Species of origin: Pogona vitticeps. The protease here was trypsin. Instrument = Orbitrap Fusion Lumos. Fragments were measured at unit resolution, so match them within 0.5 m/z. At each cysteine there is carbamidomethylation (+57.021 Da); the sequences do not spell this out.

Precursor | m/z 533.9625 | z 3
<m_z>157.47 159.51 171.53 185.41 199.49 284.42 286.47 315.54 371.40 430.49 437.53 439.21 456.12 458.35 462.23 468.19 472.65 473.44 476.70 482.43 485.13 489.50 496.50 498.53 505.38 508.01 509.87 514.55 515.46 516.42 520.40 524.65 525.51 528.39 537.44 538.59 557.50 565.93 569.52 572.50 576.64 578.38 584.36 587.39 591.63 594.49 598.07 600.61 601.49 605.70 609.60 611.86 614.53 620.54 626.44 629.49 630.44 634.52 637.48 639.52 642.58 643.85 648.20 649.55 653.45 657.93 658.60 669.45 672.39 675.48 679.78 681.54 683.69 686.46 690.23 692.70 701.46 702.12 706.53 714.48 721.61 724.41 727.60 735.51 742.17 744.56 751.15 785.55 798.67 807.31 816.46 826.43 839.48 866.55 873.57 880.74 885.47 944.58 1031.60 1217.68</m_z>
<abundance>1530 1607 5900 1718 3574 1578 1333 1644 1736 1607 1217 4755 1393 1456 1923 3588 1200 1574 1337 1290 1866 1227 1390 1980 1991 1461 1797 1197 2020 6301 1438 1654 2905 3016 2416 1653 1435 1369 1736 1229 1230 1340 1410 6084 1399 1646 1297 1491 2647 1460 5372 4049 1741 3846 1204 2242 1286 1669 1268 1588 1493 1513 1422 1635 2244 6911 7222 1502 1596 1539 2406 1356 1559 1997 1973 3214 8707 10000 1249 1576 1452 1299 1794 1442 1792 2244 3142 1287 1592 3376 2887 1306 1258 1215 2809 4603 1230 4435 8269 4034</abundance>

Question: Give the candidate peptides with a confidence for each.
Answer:
#1 VVSPWSAEDAKGLLK - 0.99

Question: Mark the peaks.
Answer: 437.53 y8²⁺; 439.21 y12³⁺; 468.19 y13³⁺; 516.42 y10²⁺; 609.60 y11²⁺; 614.53 b12²⁺; 629.49 y6; 657.93 y12²⁺; 701.46 y13²⁺; 727.60 b14²⁺; 744.56 y7; 751.15 y14²⁺; 873.57 y8; 944.58 y9; 1031.60 y10; 1217.68 y11

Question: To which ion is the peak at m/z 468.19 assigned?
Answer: The peak at m/z 468.19 belongs to y13³⁺, i.e. the last 13 residues (SPWSAEDAKGLLK), charge 3+.

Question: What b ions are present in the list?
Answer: b12 and b14.